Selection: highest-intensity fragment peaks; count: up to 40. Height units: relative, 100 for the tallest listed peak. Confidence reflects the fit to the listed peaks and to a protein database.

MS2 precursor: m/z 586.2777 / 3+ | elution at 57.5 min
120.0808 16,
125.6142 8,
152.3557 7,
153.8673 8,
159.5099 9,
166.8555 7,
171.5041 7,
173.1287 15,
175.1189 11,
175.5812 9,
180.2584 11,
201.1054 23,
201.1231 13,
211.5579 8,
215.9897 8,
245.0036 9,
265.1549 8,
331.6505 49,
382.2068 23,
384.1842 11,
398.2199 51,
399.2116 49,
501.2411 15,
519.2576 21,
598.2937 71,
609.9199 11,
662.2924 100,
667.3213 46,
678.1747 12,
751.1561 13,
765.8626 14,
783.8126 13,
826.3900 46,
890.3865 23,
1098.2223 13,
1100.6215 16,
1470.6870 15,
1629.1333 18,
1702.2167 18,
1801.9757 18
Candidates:
1. VTPLGNPGMPMPGGM(ox)ER, high, 90%
PTMs: oxidation on M15
Chemical formula: C73H121N21O23S3
Monoisotopic mass: 1755.8106 Da
Mass error: +0.4 ppm
Bonds covered: 4 of 16
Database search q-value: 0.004
Organism: Candidatus Thiodictyon
Order not fixed by the main ion series: V1-T2, P3-M9, P10-M11, P12-E16
Matched peaks: 662.2924 y6 | 598.2937 y6-CH4SO | 331.6505 y6++ | 826.3900 y8-CH4SO | 382.2068 int PLGN | 890.3865 y8 | 501.2411 y5-CH4SO | 173.1287 a2 | 201.1231 b2 | 175.1189 y1

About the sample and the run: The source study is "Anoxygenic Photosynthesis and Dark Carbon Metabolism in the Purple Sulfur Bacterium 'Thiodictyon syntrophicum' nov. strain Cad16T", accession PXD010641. Sample: Candidatus Thiodictyon syntrophicum str. Cad16. Cell pellets lysed in sodium deoxycholate, sonicated, digested with iST kit; nanoLC C18 column, Q Exactive DDA, label-free quantification with MaxQuant. Experimental condition: strain: Cad16T; genome: GCA_002813775.1; material: cells from in situ dialysis bag culture; medium: autotrophic Pfennig's medium II; setting: Lake Cadagno chemocline, in situ. Enzyme: trypsin. Mass spectrometer Q Exactive, fragmentation HCD.